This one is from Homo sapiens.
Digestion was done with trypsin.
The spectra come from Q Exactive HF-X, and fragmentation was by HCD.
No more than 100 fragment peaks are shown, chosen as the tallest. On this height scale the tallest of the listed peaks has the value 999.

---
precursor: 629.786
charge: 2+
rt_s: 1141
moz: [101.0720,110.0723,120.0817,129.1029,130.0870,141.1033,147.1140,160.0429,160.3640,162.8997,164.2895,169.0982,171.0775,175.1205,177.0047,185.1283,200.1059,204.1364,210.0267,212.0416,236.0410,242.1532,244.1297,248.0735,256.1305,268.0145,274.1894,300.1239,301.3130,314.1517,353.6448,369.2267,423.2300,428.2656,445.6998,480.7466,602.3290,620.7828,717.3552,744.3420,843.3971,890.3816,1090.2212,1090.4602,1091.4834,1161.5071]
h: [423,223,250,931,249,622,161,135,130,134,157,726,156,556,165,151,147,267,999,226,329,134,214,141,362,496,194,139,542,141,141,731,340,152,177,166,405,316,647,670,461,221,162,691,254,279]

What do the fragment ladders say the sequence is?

Converting the precursor at m/z 629.786 (2+) to neutral mass gives 1257.557 Da.

Stepping through the y ions from the C-terminus, beginning from water plus a proton (19.018):
y1 175.1205: +156.1027 = R
y3 369.2267: +194.1062 = tentatively P + P
y(n) 744.3420: +375.1153 = an unassigned stretch
y(n) 843.3971: +99.0551 = V
y(n) 1090.4602: +247.0631 = possibly C(+57.02) + S
y(n) 1161.5071: +71.0469 = A
MH+ minus the last y ion: 97.06 = P

b series read N-terminus first; origin at a proton (1.007):
b2 169.0982: +168.0909 = possibly A + P
b3 256.1305: +87.0323 = S

Across the two ladders, b 256.1305 to the complement of y 843.3971: 160.04 = C(+57.02)

From these steps alone: PASC(+57.02)V[gap 375.1153][gap 194.1062]R.

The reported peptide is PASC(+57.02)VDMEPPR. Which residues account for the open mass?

375.1153 Da is DME, whose residues add up to 375.110.
194.1062 Da is PP, whose residues add up to 194.106.
Peptide mass: 1257.548 Da (calculated).

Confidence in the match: almost certain, 99%
Fragment annotation: 175.1205 y(1), 369.2267 y(3), 744.3420 y(6), 843.3971 y(7), 1090.4602 y(9), 1161.5071 y(10), 169.0982 b(2), 256.1305 b(3), 141.1033 a(2), 620.7828 precursor-H2O 2+